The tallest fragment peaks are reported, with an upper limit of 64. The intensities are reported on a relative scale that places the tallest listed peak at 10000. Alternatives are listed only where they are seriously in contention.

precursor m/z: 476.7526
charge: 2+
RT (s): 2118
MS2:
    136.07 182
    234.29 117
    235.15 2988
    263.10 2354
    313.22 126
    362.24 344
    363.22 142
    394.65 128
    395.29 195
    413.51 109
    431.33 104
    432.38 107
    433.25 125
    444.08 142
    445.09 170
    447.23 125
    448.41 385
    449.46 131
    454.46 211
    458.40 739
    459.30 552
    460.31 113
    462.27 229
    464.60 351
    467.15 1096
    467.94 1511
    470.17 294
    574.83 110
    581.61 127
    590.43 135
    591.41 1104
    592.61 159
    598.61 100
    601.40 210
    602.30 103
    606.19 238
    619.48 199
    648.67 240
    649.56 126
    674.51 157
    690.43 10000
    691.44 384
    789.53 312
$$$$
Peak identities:
462.27  y4
591.41  y5 +E
690.43  y6 +V
789.53  y7 +V
263.10  b2 +YV
362.24  b3 +V
606.19  b5 +ED
235.15  a2
467.94  parent-H2O 2+
592.61  y5 isotope
Best candidate: YVVEDISK
Confidence: 99%
Modified residues: none
Theoretical neutral mass: 951.4913 Da
Precursor mass error: -0.7 ppm
Explained intensity: 72%
Backbone bonds with an ion: 5 of 7
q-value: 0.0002
From protein: DNA integrity scanning protein DisA (disA, Q18CB2)
Residues: 140-147
Species: Clostridioides difficile

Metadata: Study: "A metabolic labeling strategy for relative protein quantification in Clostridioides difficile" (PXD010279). The sample originates from Clostridioides difficile 630. Recorded for this sample: strain: 630Δerm; material: cells; extract: cytosolic protein fraction; medium: brain heart infusion (BHI) complex medium; time: late exponential phase; internal standard: 15N-labelled cells grown on 15N-CDCM. Digestion enzyme: trypsin. Fragmentation by CID; spectra measured on LTQ Orbitrap Velos. Expect fragment mass errors of up to 0.5 m/z.